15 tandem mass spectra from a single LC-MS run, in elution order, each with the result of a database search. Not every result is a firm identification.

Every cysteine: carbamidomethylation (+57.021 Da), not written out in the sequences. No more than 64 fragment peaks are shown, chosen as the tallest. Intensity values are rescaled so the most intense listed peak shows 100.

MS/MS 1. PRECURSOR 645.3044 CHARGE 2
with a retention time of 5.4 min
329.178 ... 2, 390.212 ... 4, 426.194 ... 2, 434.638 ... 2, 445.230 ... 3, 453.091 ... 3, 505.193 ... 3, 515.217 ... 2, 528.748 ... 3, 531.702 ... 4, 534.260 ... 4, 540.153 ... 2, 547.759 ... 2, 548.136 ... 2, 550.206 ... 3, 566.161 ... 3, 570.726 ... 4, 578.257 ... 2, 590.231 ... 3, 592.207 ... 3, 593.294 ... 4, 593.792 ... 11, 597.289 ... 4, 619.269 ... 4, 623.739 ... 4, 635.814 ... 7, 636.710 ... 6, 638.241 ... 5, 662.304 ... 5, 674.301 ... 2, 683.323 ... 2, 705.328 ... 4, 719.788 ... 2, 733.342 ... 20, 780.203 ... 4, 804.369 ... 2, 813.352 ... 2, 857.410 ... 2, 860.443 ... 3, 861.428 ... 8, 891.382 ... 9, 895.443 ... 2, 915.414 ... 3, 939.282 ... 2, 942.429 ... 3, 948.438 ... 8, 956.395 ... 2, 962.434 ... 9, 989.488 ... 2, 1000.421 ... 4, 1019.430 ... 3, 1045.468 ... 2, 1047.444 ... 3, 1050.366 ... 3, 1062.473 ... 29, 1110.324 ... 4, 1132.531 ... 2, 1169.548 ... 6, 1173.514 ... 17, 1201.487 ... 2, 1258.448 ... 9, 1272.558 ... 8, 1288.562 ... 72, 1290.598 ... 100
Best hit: VQNSQDDLQSR (confidence 70%)
Neutral mass: 1288.594 Da
Fragment matches: {"390.21": "y3+", "733.34": "y6+", "948.44": "y8+", "1062.47": "y9+", "1045.47": "y9-NH3+", "1173.51": "y10-NH3+"}

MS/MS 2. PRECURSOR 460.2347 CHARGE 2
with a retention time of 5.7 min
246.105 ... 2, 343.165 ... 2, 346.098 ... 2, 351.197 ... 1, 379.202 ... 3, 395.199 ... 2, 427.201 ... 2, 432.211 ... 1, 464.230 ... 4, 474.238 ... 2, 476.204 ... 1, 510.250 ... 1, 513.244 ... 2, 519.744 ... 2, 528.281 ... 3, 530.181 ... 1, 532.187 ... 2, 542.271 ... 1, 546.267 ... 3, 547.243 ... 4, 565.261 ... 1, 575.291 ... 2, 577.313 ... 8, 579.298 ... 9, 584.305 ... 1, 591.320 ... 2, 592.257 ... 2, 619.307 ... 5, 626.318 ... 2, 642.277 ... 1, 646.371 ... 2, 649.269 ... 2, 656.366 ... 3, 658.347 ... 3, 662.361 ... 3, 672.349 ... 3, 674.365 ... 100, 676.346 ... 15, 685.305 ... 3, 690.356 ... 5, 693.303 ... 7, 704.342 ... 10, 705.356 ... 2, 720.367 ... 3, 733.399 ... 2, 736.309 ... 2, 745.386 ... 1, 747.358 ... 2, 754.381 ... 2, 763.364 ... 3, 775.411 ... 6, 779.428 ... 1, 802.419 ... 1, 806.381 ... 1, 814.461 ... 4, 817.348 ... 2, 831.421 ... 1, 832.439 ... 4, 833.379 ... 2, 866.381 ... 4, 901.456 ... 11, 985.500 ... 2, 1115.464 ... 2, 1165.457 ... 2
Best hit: SGTPLESTK (confidence 85%)
Formula: C38H66N10O16
Monoisotopic mass: 918.4658 Da
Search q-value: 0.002
Species: Periconia digitata
Neutral mass: 918.455 Da
Fragment matches: {"464.23": "y4+", "577.31": "y5+", "674.37": "y6+", "775.41": "y7+", "832.44": "y8+", "246.11": "b3+", "379.20": "y7-H2O++"}

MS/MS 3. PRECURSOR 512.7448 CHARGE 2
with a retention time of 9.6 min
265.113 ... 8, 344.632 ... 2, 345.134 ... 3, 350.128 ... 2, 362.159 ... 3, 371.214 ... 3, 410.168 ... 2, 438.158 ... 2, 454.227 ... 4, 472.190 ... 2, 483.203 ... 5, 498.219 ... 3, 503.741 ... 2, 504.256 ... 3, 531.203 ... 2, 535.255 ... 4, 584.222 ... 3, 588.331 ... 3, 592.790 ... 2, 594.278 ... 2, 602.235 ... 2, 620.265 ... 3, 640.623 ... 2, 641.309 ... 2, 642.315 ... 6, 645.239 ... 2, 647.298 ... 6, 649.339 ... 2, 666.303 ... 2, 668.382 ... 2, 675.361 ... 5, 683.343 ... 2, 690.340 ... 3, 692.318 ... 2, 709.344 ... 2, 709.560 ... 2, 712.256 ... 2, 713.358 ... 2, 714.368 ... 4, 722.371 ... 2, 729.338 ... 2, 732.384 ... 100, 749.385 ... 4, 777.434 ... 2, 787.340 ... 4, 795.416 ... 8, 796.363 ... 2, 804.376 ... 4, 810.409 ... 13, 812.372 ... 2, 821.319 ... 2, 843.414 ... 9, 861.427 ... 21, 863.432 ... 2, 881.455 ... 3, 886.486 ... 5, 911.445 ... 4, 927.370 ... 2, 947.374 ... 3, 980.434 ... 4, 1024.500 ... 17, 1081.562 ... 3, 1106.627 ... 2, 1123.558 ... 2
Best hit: YEGSEAQLK (confidence 80%)
Neutral mass: 1023.475 Da
Fragment matches: {"588.33": "y5+", "675.36": "y6+", "732.38": "y7+", "861.43": "y8+", "350.13": "b3+", "714.37": "y7-H2O+", "843.41": "y8-H2O+", "265.11": "a2+", "503.74": "prec-H2O++"}

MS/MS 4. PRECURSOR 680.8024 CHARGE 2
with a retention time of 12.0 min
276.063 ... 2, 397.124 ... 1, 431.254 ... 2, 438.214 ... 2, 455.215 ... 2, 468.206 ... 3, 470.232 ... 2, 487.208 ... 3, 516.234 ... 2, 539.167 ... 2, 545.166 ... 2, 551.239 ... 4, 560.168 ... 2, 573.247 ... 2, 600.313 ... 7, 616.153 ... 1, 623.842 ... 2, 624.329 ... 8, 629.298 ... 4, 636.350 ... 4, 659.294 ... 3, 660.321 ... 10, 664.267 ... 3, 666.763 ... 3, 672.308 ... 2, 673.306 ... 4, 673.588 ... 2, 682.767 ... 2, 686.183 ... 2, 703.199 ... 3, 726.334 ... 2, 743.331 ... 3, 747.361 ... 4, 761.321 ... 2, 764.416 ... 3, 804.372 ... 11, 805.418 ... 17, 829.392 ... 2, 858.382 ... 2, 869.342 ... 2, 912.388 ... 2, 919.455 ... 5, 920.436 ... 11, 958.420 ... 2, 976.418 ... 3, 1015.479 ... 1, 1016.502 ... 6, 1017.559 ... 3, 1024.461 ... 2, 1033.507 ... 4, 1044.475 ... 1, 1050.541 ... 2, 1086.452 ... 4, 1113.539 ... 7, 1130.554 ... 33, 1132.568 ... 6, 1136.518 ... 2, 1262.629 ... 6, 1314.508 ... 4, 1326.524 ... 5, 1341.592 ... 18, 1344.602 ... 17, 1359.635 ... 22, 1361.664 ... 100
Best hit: DDPNNPNYNAVK (confidence 90%)
Formula: C57H85N17O22
Monoisotopic mass: 1359.6055 Da
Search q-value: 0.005
Species: Periconia digitata
Neutral mass: 1359.590 Da
Fragment matches: {"431.25": "y4+", "805.42": "y7+", "919.46": "y8+", "1033.51": "y9+", "1130.55": "y10+", "1113.54": "y10-NH3+", "539.17": "b5-NH3+", "672.31": "prec-NH3++"}

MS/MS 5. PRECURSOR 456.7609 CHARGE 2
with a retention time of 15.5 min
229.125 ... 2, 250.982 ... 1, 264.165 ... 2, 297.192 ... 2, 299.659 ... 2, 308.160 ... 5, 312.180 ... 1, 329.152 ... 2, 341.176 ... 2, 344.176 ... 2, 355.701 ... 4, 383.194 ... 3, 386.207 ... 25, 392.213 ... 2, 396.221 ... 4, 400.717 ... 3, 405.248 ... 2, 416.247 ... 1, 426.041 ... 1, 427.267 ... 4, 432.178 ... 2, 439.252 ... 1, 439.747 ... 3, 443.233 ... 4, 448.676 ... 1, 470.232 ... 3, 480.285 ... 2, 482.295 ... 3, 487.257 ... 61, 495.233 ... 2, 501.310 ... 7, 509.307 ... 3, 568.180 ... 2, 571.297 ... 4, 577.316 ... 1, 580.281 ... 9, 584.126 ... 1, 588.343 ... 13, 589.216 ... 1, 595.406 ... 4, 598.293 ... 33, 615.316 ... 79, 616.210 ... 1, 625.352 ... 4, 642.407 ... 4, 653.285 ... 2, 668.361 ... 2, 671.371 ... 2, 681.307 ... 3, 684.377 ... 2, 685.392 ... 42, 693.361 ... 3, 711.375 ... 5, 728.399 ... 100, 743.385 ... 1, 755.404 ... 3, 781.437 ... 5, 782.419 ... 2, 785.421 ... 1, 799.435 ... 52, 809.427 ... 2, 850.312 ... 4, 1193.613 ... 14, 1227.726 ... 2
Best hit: LALQTPGGR (confidence 95%)
Formula: C39H69N13O12
Monoisotopic mass: 911.5189 Da
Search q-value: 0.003
Species: Periconia digitata
Neutral mass: 911.507 Da
Fragment matches: {"386.21": "y4+", "487.26": "y5+", "615.32": "y6+", "308.16": "y6++", "728.40": "y7+", "799.44": "y8+", "470.23": "y5-NH3+", "598.29": "y6-NH3+", "711.38": "y7-NH3+", "355.70": "y7-H2O++", "509.31": "b5-H2O+"}

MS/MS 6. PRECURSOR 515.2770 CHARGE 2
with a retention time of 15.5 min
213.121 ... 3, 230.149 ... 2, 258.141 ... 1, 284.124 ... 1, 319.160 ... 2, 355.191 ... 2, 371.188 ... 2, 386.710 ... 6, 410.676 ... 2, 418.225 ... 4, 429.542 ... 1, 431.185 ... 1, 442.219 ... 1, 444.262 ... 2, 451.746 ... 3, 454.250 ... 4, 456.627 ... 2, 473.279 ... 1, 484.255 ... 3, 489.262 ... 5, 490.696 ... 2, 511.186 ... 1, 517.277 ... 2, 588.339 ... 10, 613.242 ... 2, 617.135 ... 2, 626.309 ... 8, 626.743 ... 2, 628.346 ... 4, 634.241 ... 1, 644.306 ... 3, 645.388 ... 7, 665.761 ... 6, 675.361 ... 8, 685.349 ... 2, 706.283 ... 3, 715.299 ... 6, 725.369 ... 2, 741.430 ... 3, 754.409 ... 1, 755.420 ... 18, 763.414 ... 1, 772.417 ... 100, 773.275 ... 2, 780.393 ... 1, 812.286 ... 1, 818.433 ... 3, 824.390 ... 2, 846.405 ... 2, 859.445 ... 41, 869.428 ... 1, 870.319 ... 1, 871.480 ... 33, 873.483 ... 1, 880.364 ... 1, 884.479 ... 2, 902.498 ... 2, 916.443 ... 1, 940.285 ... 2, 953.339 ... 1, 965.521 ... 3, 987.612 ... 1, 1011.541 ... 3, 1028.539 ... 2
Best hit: no peptide assigned
Neutral mass: 1028.539 Da

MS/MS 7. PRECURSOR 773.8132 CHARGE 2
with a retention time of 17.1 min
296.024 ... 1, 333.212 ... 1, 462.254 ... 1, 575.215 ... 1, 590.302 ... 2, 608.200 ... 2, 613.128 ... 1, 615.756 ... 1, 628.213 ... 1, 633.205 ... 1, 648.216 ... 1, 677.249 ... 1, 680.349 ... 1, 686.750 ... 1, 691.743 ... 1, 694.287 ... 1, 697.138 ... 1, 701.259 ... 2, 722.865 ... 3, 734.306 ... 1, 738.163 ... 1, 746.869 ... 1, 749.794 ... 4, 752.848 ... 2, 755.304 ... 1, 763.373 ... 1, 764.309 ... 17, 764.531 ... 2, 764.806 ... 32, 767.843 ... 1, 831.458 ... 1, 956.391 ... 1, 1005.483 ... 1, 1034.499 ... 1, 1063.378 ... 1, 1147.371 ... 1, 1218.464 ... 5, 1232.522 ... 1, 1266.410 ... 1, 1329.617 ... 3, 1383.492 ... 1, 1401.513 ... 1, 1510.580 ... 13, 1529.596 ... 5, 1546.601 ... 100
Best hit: no peptide assigned
Neutral mass: 1545.612 Da

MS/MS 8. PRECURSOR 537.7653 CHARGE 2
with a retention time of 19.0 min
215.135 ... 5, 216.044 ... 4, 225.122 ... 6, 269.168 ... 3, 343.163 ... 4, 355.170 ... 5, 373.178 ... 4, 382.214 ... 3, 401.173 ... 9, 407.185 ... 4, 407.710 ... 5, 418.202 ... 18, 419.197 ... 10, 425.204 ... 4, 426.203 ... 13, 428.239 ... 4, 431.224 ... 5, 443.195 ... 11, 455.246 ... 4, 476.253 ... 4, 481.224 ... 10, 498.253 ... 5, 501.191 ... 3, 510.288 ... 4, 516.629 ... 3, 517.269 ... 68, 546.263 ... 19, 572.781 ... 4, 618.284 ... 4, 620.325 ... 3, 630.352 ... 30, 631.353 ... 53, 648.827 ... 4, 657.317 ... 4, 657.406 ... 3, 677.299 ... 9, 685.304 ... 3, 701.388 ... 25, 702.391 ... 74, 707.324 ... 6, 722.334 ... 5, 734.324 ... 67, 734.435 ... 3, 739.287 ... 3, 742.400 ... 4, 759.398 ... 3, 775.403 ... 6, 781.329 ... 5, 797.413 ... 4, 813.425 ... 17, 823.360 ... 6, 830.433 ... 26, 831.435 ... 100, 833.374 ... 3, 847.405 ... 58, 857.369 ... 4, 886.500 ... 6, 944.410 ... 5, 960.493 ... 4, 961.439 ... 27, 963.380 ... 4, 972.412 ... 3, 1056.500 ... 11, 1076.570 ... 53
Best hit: LNLGMNDAAR (confidence 85%)
Formula: C43H75N15O15S
Monoisotopic mass: 1073.5288 Da
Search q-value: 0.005
Species: Periconia digitata
Neutral mass: 1073.516 Da
Fragment matches: {"546.26": "y5+", "677.30": "y6+", "734.32": "y7+", "847.41": "y8+", "961.44": "y9+", "481.22": "y9++", "944.41": "y9-NH3+"}
Probable co-eluting peptide: EIEAIVNER, charge 2, m/z 536.78; its peaks: y3+ 418.20, y4+ 517.27, y5+ 630.35, y6+ 701.39, y7+ 830.43

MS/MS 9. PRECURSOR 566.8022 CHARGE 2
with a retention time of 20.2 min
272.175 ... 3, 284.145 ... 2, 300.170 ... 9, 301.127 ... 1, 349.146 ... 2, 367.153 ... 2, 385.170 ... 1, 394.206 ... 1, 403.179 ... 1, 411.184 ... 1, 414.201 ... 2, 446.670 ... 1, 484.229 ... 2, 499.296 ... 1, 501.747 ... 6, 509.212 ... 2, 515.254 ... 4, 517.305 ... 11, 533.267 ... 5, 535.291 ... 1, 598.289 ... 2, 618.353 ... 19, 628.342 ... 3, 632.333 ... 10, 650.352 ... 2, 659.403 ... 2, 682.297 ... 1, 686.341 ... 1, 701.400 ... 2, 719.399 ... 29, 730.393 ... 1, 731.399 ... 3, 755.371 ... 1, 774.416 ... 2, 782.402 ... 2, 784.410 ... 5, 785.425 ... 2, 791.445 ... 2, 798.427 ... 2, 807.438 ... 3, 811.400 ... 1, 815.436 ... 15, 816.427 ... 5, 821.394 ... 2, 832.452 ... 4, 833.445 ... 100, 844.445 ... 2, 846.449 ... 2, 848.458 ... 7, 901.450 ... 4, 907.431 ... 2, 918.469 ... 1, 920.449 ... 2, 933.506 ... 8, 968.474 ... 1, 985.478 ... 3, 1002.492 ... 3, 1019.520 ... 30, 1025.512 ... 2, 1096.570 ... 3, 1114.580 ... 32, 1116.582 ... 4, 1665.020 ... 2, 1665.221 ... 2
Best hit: IWNTTGTALR (confidence 98%)
Formula: C50H81N15O15
Monoisotopic mass: 1131.6037 Da
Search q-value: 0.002
Species: Periconia digitata
Neutral mass: 1131.590 Da
Fragment matches: {"517.31": "y5+", "618.35": "y6+", "719.40": "y7+", "833.45": "y8+", "1019.52": "y9+", "300.17": "b2+", "515.25": "b4+", "499.30": "y5-H2O+", "815.44": "y8-H2O+", "1002.49": "y9-NH3+", "501.75": "y9-NH3++", "598.29": "b5-H2O+", "272.18": "a2+", "301.13": "internal WN"}

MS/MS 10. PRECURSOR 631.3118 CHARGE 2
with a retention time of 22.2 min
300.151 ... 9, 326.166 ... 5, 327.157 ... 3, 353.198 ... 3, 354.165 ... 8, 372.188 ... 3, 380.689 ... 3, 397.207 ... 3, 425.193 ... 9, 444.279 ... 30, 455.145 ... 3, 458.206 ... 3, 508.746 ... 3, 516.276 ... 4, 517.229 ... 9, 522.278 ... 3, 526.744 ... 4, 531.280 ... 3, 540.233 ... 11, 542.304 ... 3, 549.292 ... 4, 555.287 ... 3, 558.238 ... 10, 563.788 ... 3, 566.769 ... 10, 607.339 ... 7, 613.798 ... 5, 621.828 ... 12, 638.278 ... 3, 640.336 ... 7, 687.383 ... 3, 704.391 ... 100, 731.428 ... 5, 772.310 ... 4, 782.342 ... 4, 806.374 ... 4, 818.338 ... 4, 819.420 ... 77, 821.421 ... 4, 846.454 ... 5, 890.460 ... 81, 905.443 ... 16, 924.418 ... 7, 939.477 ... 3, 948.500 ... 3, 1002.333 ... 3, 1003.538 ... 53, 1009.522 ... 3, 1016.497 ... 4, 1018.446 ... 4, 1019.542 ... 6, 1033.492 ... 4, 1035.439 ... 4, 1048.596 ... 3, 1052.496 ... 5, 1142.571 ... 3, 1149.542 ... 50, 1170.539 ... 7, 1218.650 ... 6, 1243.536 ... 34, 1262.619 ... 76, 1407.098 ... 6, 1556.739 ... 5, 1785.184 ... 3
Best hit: unidentified
Neutral mass: 1260.609 Da

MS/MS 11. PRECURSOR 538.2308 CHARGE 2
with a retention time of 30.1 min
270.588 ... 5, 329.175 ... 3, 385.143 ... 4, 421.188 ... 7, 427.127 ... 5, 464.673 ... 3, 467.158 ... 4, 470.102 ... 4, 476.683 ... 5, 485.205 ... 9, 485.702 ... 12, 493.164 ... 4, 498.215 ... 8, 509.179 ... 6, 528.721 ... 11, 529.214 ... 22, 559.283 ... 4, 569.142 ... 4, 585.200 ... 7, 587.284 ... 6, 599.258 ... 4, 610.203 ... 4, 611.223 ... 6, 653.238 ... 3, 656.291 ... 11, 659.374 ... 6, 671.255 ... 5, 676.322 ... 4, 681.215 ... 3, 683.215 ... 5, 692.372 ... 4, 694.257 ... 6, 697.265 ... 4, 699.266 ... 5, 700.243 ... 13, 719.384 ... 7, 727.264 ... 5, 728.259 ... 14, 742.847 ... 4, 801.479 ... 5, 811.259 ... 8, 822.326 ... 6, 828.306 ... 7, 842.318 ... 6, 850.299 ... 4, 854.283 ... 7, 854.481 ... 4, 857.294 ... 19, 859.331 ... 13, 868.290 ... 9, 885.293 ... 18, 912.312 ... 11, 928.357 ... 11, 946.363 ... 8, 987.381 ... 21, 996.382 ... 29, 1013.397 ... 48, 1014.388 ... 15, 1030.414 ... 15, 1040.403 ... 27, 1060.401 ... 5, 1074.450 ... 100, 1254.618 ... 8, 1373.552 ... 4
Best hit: none found
Neutral mass: 1074.447 Da

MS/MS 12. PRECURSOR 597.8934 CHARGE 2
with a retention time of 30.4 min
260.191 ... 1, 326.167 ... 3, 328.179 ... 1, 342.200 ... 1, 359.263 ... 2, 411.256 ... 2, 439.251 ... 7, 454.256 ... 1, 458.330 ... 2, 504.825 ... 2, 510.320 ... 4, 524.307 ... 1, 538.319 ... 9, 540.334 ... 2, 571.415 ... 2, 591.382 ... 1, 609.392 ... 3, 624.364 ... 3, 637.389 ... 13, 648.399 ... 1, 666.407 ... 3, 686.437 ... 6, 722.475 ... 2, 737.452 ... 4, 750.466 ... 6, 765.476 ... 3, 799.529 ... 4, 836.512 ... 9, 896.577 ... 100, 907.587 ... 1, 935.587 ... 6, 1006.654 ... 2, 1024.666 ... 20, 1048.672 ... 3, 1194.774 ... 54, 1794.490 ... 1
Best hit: no confident match
Neutral mass: 1193.772 Da

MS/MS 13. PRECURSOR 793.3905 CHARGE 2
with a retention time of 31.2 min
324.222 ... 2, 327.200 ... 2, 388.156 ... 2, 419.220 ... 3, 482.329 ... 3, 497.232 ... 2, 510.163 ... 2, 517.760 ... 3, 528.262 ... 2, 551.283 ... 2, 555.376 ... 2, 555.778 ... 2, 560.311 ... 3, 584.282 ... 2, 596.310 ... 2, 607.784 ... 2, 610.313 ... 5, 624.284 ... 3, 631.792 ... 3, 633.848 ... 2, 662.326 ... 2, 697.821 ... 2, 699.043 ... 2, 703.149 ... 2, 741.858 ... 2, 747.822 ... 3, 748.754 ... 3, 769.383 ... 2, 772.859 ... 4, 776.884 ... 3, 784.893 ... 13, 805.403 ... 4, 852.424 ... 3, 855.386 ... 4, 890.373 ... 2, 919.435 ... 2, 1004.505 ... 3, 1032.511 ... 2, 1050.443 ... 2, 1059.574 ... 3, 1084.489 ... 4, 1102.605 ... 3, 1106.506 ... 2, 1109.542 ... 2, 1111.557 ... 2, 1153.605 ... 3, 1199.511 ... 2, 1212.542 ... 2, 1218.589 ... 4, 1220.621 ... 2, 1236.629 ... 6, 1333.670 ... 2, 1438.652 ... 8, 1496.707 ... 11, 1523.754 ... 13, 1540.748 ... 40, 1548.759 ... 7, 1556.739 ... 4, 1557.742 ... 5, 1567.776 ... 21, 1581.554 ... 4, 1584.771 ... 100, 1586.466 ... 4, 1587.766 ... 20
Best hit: QPEGDPSLTTWLNK (confidence 45%)
Neutral mass: 1584.766 Da
Fragment matches: {"560.31": "y4+", "1059.57": "y9+", "1212.54": "b11+", "784.89": "prec-NH3++"}

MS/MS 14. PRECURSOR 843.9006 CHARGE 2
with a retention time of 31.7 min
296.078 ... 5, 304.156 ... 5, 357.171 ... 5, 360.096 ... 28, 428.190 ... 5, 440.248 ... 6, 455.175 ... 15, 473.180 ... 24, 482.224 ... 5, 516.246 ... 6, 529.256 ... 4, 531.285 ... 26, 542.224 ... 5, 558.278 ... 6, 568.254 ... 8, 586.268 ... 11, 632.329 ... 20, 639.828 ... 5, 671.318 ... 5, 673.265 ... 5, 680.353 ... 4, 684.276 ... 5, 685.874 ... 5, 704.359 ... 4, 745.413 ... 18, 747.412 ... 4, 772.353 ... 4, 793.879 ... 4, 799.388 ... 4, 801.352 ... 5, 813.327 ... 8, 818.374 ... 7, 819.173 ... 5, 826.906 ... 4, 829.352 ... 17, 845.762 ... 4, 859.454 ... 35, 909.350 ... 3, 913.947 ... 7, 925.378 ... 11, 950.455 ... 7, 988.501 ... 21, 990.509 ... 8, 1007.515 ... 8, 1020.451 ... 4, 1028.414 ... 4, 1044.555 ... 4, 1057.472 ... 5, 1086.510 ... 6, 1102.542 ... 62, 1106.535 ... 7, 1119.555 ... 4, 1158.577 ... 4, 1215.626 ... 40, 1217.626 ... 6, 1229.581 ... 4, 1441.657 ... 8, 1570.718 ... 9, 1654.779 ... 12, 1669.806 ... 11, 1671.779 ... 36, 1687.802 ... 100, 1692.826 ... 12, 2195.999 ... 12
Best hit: no reliable match
Neutral mass: 1685.787 Da
Seems to contain ions of: EDDILNENITNIER, charge 2, m/z 844.40; its peaks: y4+ 531.29, b5+ 586.27, b7+ 829.35, y8+ 988.50, y9+ 1102.54, y10+ 1215.63

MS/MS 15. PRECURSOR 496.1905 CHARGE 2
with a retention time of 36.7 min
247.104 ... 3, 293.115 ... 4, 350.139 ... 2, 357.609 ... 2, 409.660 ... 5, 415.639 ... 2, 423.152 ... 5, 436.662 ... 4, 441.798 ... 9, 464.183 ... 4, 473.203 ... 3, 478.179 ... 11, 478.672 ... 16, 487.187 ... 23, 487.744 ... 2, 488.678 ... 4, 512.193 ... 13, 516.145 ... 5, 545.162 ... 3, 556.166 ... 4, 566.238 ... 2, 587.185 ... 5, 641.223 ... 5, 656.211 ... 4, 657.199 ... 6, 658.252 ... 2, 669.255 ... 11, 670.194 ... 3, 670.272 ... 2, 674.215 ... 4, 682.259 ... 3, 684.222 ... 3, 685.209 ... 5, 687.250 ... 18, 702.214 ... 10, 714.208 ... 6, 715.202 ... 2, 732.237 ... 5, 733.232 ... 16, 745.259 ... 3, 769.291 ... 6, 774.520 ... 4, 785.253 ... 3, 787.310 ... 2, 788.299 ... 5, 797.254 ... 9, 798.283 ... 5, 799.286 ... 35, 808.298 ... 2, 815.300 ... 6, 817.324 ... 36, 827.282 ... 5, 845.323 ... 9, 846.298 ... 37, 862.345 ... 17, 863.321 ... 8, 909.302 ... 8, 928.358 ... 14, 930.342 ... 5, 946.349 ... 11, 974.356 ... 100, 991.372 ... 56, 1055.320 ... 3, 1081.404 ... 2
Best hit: no peptide assigned
Neutral mass: 990.366 Da

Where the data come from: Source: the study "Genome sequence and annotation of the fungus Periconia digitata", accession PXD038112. Sample organism: Periconia digitata. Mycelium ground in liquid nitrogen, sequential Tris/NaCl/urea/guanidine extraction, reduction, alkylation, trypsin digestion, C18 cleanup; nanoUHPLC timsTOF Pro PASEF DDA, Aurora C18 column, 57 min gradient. Sample details: strain: Y3 (CNCM I-4278); material: mycelium. The peptides come from proteins digested with trypsin. Data acquired on timsTOF Pro.